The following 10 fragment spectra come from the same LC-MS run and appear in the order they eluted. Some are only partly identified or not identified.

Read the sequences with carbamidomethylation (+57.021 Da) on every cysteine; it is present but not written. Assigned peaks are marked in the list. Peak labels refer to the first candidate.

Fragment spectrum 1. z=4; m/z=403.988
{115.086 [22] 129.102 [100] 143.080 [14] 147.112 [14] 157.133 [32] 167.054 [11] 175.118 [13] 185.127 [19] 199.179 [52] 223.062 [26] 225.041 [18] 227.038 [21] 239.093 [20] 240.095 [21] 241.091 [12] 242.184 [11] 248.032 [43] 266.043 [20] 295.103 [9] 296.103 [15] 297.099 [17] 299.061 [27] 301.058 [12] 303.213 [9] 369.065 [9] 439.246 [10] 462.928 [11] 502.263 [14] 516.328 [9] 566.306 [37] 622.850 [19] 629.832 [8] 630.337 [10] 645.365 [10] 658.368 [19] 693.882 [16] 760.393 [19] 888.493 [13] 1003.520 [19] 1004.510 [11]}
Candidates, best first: not identified

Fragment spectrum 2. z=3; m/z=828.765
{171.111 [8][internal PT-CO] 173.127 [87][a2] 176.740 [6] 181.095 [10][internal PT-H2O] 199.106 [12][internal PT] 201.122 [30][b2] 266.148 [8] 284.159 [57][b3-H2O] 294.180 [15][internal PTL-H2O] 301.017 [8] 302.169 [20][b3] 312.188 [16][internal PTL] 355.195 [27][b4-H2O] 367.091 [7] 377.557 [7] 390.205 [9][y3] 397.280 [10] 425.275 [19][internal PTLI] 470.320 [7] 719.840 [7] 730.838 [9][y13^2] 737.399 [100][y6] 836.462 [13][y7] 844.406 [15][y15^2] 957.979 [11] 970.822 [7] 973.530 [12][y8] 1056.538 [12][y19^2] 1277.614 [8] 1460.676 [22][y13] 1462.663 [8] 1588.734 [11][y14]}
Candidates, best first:
1. SITAPTLIVQGDADEHVPLHQSR, 90%
Species: Nitrospira moscoviensis

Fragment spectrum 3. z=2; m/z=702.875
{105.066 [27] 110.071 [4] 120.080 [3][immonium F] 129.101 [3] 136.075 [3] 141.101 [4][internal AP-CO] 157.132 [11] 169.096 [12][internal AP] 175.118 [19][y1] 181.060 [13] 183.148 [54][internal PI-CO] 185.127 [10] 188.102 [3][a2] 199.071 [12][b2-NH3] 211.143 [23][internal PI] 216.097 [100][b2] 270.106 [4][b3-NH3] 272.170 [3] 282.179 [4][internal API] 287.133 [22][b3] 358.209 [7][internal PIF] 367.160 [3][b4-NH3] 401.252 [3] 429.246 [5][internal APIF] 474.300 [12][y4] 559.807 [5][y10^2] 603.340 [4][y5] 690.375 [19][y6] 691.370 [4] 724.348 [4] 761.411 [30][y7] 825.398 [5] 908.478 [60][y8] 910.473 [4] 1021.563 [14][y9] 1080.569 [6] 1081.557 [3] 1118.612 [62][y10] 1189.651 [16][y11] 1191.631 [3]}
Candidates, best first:
1. SQAPIFASESVIR, 99%
Species: Nitrospira moscoviensis

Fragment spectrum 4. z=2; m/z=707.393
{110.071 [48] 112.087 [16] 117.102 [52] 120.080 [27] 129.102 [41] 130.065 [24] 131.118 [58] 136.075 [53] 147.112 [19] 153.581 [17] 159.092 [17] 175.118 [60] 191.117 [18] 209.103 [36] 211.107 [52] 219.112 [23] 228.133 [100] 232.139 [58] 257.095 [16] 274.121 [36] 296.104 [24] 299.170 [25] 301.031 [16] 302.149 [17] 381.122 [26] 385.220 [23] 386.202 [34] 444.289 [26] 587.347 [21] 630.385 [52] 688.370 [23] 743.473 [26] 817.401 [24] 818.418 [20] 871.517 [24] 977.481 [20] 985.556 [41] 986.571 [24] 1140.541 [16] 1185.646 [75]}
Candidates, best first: no peptide assigned

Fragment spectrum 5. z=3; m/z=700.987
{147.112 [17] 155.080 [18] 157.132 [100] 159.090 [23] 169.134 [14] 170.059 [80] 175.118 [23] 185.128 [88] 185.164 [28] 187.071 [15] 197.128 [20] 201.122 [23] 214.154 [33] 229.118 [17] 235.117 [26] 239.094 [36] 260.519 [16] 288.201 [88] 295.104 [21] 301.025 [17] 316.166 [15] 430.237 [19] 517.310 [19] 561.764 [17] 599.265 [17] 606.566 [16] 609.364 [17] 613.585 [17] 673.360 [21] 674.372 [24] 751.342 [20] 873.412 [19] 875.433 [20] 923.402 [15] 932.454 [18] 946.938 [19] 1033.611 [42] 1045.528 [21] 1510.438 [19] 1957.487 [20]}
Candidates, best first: not identified

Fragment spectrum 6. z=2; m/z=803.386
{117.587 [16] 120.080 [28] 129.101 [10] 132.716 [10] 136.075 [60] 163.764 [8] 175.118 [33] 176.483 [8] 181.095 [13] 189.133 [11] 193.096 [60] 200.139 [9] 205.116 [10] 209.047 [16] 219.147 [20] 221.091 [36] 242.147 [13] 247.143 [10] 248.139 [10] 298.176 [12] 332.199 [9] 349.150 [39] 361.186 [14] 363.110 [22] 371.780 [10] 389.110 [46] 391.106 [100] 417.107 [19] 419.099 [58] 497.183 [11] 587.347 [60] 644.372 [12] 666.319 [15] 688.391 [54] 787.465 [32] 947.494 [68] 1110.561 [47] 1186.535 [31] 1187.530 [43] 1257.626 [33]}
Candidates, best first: not identified

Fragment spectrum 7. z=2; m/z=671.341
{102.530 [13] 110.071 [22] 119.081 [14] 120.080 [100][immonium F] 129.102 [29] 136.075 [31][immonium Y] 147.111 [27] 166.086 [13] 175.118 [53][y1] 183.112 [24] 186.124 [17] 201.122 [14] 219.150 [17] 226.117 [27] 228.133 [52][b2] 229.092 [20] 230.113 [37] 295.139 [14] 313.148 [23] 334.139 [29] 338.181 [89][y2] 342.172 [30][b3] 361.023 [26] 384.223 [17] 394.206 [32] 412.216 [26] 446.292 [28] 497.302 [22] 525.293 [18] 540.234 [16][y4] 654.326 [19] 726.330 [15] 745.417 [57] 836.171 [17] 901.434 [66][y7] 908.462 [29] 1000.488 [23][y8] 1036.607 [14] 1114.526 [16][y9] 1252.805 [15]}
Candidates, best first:
1. INNVTFLSDYR, 99%
Species: Nitrospira moscoviensis

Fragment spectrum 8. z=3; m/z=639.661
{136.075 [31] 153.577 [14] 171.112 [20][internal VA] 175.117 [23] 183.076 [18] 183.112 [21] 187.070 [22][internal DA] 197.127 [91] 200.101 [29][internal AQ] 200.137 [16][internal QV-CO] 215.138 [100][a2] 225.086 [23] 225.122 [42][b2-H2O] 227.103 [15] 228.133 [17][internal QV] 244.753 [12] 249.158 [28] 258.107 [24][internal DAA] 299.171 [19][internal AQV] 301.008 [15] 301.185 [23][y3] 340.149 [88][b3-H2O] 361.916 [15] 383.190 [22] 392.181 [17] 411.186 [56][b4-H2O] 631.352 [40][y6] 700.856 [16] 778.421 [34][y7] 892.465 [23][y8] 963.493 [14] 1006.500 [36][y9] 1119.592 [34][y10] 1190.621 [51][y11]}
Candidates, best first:
1. ELDAAQVALNNFSSRPGK, 90%
Species: Nitrospira moscoviensis

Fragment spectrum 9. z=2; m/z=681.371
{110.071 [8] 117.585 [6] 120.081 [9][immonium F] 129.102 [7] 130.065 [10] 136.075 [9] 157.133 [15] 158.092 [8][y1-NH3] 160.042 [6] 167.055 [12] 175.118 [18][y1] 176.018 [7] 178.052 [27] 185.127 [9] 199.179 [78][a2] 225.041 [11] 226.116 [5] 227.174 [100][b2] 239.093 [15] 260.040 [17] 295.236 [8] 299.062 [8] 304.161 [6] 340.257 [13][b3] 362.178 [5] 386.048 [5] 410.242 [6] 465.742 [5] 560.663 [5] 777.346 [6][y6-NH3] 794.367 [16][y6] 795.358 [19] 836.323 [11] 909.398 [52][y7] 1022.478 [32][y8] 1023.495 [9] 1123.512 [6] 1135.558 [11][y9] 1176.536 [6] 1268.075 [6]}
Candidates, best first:
1. ILIIDDEEFVR, 90%
Species: Nitrospira moscoviensis

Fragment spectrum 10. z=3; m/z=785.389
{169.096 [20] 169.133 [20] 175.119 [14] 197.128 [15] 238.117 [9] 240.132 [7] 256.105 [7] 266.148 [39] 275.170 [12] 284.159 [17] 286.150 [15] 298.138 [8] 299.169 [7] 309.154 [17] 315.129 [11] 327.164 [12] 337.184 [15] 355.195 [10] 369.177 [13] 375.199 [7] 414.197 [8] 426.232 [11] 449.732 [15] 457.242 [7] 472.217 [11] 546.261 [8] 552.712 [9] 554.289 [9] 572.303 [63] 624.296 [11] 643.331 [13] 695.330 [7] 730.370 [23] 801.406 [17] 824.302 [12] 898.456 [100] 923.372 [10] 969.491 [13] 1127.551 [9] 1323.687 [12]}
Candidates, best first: no peptide assigned

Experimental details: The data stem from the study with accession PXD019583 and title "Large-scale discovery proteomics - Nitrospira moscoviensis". Biological source: Nitrospira moscoviensis. Sample conditions: run type: fraction series; strain: M-1; genome: NZ_CP011801.1; material: cells; medium: NOB mineral salts medium with nitrite; setting: membrane bioreactor, steady state; extract: soluble protein fraction, high pH reversed-phase fractionated; fraction: high pH fraction 5. Enzymatic digestion was performed using trypsin. Mass spectrometer: Q Exactive.